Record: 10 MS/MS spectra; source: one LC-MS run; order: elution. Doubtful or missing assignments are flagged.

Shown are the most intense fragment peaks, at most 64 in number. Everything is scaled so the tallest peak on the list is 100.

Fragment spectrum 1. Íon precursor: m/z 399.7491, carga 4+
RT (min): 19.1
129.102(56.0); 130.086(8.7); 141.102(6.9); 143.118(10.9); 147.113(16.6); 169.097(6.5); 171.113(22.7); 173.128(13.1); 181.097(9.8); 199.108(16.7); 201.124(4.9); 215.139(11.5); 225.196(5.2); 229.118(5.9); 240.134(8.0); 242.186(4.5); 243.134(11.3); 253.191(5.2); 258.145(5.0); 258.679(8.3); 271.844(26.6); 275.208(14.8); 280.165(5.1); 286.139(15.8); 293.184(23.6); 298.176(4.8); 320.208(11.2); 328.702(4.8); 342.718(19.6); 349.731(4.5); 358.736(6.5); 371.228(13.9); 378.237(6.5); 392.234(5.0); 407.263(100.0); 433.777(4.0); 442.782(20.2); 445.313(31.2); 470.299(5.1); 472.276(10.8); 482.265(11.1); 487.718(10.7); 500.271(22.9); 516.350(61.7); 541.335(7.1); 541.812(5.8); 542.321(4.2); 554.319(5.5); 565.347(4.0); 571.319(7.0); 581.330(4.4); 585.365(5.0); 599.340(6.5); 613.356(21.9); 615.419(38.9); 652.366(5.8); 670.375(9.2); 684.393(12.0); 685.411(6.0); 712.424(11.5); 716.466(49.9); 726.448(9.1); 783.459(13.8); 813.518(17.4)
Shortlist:
1. IEKEIVAPTVAGLKK [confident, 99%]
Peak labels:
y1-H2O: 129.102
y1-NH3: 130.086
int AP-CO: 141.102
int VA-CO: 143.118
y1: 147.113
int AP: 169.097
int VA: 171.113
int TV-CO: 173.128
int PT-H2O: 181.097
int PT: 199.108
int TV: 201.124
a2: 215.139
int EK-H2O: 240.134
int LK: 242.186
b2: 243.134
int EK: 258.145
y5^2+: 258.679
y8^3+: 271.844
y2: 275.208
b5-H2O^2+: 298.176
y7-H2O^2+: 349.731
y7^2+: 358.736
b3: 371.228
b7^2+: 392.234
y8^2+: 407.263
y9-H2O^2+: 433.777
y9^2+: 442.782
y4: 445.313
int KEIV: 470.299
a4: 472.276
b4-H2O: 482.265
b4: 500.271
y5: 516.350
b5: 613.356
y6: 615.419
b6: 712.424
y7: 716.466
b7: 783.459
y8: 813.518

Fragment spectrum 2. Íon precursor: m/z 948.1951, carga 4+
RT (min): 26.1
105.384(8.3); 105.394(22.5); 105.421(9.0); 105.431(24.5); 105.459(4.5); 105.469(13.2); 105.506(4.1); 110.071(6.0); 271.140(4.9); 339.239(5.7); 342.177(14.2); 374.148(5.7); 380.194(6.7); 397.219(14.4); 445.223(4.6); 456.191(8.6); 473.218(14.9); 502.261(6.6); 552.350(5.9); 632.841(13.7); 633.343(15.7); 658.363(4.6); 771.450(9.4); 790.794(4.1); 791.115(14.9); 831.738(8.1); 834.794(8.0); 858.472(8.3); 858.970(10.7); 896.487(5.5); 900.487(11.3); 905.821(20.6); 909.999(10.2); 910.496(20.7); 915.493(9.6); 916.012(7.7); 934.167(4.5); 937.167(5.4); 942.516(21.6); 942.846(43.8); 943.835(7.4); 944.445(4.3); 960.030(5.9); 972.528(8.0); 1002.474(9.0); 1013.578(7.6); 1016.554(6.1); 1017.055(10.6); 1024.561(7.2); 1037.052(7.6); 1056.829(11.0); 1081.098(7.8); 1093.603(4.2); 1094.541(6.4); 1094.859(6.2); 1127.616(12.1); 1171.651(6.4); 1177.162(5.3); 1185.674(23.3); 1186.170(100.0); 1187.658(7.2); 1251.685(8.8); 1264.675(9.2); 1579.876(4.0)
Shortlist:
1. MNTYIYGPKDDPYHSSPHWRDPYPADQAAQIR [tentative, 60%]
2. other [tentative, 40%]
Peak labels:
immonium H: 110.071
Another precursor seems to contribute: VGNAMPLKNVPLGTSVHNIEIRPGSGGK (3+, m/z 948.19): b3 271.140, b4 342.177, b5 473.218, y6 502.261, y7 658.363, y8 771.450, y9 900.487, y10 1013.578, b10 1024.561, y11 1127.616, y12 1264.675

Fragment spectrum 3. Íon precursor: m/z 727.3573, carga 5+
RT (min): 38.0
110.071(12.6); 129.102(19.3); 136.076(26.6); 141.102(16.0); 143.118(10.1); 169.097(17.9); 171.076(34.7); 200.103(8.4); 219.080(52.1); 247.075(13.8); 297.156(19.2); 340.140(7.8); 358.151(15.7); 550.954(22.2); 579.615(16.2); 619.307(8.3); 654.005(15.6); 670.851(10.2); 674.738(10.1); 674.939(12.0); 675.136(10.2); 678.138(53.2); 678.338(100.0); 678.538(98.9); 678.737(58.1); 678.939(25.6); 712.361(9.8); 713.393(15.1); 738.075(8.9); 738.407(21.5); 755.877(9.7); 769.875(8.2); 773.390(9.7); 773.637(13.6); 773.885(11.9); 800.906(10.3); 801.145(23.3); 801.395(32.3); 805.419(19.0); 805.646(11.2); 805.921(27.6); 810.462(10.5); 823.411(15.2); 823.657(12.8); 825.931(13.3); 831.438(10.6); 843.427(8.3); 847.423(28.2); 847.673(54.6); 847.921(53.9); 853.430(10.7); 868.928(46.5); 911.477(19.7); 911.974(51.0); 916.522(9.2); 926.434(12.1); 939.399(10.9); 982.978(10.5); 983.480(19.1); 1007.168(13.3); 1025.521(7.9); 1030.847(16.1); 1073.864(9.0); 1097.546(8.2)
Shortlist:
1. DMPAQAAEVYHDLVKLDPTDSVAVKSEKDCMAR [fairly confident, 90%]
Peak labels:
immonium H: 110.071
immonium Y: 136.076
a2: 219.080
b2: 247.075
int PAQ: 297.156
y16^3+: 579.615
y11^2+: 619.307
y31^5+: 678.138
y31^5+ 13C: 678.338
y31^5+ 13C2: 678.538
y31^5+ 13C3: 678.737
y13^2+: 712.361
y14^2+: 769.875
y16^2+: 868.928
y17^2+: 926.434
y8: 939.399
y18^2+: 982.978
y26^3+: 983.480
y27^3+: 1007.168
y28^3+: 1030.847

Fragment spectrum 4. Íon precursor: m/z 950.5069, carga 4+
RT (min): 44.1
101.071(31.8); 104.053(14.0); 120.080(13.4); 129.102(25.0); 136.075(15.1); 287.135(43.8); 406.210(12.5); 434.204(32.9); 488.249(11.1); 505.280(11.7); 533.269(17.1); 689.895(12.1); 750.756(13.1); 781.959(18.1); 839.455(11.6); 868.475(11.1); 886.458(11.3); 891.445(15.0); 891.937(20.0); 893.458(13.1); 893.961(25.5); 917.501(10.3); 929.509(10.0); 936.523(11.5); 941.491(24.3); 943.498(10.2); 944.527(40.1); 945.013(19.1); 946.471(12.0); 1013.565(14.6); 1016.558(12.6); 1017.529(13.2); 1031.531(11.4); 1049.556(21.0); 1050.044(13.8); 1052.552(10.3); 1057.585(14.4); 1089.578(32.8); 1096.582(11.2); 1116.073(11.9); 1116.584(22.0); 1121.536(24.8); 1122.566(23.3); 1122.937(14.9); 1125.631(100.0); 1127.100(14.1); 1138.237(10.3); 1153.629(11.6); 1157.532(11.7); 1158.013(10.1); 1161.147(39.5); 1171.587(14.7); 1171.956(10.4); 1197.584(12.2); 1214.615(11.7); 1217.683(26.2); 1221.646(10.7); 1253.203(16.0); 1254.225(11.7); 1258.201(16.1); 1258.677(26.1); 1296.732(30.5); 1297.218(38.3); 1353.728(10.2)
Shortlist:
1. TGQFVTDEDTLSALAPQHPIIADILAYRENMKLK [fairly confident, 90%]
Peak labels:
immonium Q: 101.071
immonium M: 104.053
immonium F: 120.080
y1-H2O: 129.102
immonium Y: 136.075
b3: 287.135
a4: 406.210
b4: 434.204
a5: 505.280
b5: 533.269
y11^2+: 689.895
y19^3+: 750.756
y14^2+: 839.455
y16^2+: 944.527
y29^3+: 1089.578
y19^2+: 1125.631
y20^2+: 1161.147
y21^2+: 1217.683
y22^2+: 1253.203
y23^2+: 1296.732

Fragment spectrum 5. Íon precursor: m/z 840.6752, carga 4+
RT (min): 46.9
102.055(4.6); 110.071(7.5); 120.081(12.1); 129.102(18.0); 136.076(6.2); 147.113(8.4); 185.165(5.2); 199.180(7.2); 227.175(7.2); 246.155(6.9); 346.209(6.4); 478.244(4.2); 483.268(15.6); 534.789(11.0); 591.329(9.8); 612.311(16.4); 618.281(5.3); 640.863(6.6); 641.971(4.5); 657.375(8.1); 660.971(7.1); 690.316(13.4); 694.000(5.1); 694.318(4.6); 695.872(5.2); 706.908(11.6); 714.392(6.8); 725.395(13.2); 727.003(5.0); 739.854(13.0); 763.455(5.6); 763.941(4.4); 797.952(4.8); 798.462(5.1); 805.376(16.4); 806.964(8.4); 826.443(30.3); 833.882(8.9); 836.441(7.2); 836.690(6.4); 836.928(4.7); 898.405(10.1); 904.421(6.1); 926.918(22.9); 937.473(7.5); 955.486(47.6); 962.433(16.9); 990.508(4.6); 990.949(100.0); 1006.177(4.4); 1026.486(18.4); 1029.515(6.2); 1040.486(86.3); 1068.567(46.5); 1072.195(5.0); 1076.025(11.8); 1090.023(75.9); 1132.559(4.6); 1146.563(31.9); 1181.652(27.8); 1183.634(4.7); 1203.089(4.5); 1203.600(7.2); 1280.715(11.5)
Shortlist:
1. ASRPYDVDRDGFVMGEGAGVVILETLEHAQK [confident, 99%]
Peak labels:
immonium E: 102.055
immonium H: 110.071
immonium F: 120.081
y1-H2O: 129.102
immonium Y: 136.076
y1: 147.113
int IL-CO: 199.180
int IL: 227.175
y3: 346.209
y8^2+: 478.244
y4: 483.268
y9^2+: 534.789
y10^2+: 591.329
y5: 612.311
b17^3+: 618.281
y11^2+: 640.863
b18^3+: 641.971
b19^3+: 660.971
b6: 690.316
b20^3+: 694.000
y6: 725.395
b21^3+: 727.003
b13^2+: 739.854
b14^2+: 805.376
y7: 826.443
b15^2+: 833.882
b16^2+: 898.405
b8: 904.421
b17^2+: 926.918
y8-H2O: 937.473
y8: 955.486
b18^2+: 962.433
b19^2+: 990.949
b20^2+: 1040.486
y9: 1068.567
b21^2+: 1090.023
b22^2+: 1146.563
y10: 1181.652
b23^2+: 1203.089
b23^2+ 13C: 1203.600
y11: 1280.715

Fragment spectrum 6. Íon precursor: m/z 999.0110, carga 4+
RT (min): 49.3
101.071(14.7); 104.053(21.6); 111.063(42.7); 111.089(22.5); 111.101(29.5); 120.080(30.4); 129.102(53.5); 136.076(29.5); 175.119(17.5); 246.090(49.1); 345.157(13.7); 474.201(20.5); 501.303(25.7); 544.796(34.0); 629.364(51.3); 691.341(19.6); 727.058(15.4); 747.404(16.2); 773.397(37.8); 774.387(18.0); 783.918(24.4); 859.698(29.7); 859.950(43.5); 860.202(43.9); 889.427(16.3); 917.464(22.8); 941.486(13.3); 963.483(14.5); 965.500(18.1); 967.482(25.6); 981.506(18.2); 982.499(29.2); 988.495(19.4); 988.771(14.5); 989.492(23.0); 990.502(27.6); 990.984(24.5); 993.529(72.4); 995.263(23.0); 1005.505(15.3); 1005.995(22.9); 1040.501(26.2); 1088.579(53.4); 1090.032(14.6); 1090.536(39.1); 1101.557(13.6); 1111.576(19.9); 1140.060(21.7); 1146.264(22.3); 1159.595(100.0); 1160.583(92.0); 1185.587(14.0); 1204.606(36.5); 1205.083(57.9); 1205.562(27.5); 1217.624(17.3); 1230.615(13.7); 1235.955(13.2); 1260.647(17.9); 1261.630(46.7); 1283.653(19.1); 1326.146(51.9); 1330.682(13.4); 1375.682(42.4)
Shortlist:
1. (pyro)-QQAPSTIGYADGKYVLPPLPYAYDALEPMLDEKTVR [tentative, 60%]
2. other [tentative, 40%]
Peak labels:
immonium Q: 101.071
immonium M: 104.053
immonium Y: 136.076
y1: 175.119
y9^2+: 544.796
b7-H2O: 691.341
y6: 747.404
y20^3+: 773.397
y17^2+: 1005.995
y9: 1088.579
y20^2+: 1159.595
y10: 1217.624
b23-NH3^2+: 1230.615
Another precursor seems to contribute: MNVEIETVDASERFLAALDGESDPEKK (3+, m/z 998.49): b2 246.090, b3 345.157, b4 474.201, y4 501.303, y8 889.427

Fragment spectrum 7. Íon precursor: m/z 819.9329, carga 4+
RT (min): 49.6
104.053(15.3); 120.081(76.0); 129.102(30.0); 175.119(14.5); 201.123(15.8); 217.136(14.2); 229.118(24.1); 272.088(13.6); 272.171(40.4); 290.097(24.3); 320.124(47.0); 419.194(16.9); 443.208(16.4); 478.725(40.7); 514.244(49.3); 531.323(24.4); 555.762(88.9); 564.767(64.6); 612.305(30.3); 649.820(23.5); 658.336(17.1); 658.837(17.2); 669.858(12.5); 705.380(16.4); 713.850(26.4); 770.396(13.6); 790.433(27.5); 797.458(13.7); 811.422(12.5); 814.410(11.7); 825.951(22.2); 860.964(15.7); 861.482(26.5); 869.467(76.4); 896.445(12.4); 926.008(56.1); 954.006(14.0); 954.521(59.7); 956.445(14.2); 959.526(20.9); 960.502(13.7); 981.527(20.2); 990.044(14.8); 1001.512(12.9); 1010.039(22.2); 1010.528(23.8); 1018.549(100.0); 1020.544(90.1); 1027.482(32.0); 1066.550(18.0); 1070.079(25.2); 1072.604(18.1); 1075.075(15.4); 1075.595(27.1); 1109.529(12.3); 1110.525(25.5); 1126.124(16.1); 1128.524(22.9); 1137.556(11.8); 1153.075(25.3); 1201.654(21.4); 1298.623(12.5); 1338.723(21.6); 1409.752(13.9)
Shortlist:
1. MLHRSEMAATLGQLSAGIAHELNNSLGVLSR [confident, 99%]
Peak labels:
immonium M: 104.053
y1: 175.119
int LS: 201.123
a2: 217.136
b7^2+: 443.208
b8^2+: 478.725
b9^2+: 514.244
y5: 531.323
b10-H2O^2+: 555.762
b10^2+: 564.767
b11-H2O^2+: 612.305
b12^2+: 649.820
y12^2+: 669.858
y13^2+: 705.380
b13^2+: 713.850
b14^2+: 770.396
y15^2+: 790.433
y16^2+: 825.951
y17^2+: 869.467
y18^2+: 926.008
b8: 956.445
y9: 959.526
y19-NH3^2+: 981.527
y19^2+: 990.044
y20-NH3^2+: 1010.039
y20^2+: 1018.549
b9: 1027.482
y10: 1072.604
b10-H2O: 1110.525
b10: 1128.524
y11: 1201.654
b12: 1298.623
y12: 1338.723
y13: 1409.752

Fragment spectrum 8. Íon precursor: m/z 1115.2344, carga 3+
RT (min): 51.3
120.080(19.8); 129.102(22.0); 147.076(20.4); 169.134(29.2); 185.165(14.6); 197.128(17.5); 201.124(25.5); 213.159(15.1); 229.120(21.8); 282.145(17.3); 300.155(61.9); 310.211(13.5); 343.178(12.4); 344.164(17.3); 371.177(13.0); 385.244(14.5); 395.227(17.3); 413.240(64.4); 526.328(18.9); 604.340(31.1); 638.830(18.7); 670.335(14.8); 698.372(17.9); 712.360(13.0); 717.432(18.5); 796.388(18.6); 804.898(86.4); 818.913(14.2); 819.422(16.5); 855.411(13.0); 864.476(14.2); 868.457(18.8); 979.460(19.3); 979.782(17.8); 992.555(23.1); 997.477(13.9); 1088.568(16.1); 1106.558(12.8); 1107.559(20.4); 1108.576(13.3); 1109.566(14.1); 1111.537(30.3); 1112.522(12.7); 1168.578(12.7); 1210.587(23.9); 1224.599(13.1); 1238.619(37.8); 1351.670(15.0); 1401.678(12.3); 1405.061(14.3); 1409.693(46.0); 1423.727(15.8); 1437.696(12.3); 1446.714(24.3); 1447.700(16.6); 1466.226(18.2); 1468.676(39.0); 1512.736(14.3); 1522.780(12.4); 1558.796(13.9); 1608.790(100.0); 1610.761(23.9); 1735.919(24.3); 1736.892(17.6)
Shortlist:
1. EVALIGQAVEHEFVNVPCGIMDQFISANGKK [fairly confident, 90%]
Peak labels:
immonium F: 120.080
y1-H2O: 129.102
int VP-CO: 169.134
int VP: 197.128
a2: 201.124
b2: 229.120
b3-H2O: 282.145
b3: 300.155
int PCGI: 371.177
a4: 385.244
b4-H2O: 395.227
b4: 413.240
b5: 526.328
y6: 604.340
b12^2+: 638.830
b13^2+: 712.360
y7: 717.432
y15-NH3^2+: 796.388
y15^2+: 804.898
b15^2+: 818.913
b15^2+ 13C: 819.422
b9-NH3: 864.476
b16^2+: 868.457
y9: 992.555
parent-NH3^3+: 1109.566
y11: 1238.619
y26^2+: 1409.693
b13: 1423.727
y27^2+: 1466.226
b14: 1522.780
y15: 1608.790
b16: 1735.919

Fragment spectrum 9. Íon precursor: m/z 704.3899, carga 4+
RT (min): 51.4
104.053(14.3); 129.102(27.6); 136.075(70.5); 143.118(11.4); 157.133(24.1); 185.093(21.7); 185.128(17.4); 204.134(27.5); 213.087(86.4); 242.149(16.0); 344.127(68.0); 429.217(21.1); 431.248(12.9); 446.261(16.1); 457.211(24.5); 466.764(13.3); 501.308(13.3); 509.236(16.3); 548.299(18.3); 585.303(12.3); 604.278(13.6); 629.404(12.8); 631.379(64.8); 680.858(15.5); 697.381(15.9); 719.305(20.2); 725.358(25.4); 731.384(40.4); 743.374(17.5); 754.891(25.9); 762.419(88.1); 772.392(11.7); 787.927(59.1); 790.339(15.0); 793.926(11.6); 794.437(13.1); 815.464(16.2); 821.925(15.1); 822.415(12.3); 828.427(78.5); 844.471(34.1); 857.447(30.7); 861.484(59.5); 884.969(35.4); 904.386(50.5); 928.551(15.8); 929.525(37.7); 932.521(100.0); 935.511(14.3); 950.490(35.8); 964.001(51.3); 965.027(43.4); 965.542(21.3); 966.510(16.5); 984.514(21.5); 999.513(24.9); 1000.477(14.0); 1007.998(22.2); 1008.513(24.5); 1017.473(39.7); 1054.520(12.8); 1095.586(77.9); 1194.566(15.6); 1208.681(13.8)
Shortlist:
1. SALQNAASIAGLLLTTECVITDKPEKK [tentative, 60%]
2. other [tentative, 40%]
Peak labels:
y1-H2O: 129.102
y4-H2O^2+: 242.149
y4: 501.308
b6: 585.303
y5: 629.404
b8-H2O: 725.358
b8: 743.374
y14-H2O^2+: 793.926
b11-H2O: 966.510
b11: 984.514

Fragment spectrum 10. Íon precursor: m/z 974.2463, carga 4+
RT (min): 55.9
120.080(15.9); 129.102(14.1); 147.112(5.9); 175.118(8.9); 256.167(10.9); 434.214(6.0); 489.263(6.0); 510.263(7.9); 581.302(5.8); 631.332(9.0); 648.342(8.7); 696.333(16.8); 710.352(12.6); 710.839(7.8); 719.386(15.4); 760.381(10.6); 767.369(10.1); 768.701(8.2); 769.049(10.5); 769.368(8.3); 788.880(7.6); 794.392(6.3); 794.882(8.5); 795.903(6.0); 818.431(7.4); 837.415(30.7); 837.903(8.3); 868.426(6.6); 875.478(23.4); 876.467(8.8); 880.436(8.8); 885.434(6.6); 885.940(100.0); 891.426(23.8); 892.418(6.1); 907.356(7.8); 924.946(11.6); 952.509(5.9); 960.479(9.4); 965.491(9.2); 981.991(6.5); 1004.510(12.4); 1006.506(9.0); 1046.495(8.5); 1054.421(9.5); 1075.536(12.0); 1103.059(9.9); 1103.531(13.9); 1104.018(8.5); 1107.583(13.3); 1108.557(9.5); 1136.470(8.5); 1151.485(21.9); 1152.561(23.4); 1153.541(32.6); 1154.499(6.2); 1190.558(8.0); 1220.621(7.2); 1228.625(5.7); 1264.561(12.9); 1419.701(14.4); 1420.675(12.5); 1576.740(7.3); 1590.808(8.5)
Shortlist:
1. (pyro)-QVHLDELTRSDAAPAFGGIENVPTTAITMGVATIMGAR [fairly confident, 90%]
Peak labels:
immonium F: 120.080
y1: 175.118
y4: 434.214
y6-NH3: 631.332
y6: 648.342
b13^2+: 710.352
y7: 719.386
b22^3+: 768.701
b15^2+: 794.392
b25^3+: 868.426
y9: 875.478
b18^2+: 924.946
y10: 1006.506
b9: 1075.536
y11: 1107.583
b22^2+: 1152.561
y36^3+: 1228.625
b13: 1419.701
y16: 1590.808

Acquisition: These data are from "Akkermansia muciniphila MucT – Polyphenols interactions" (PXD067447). Sample: Akkermansia muciniphila ATCC BAA-835. Experimental condition: strain: MucT (ATCC BAA-835); material: cells; medium: basal medium; treatment: vehicle control; time: 21 h. Digestion of the proteins employed trypsin. Instrument: Orbitrap Exploris 480, HCD.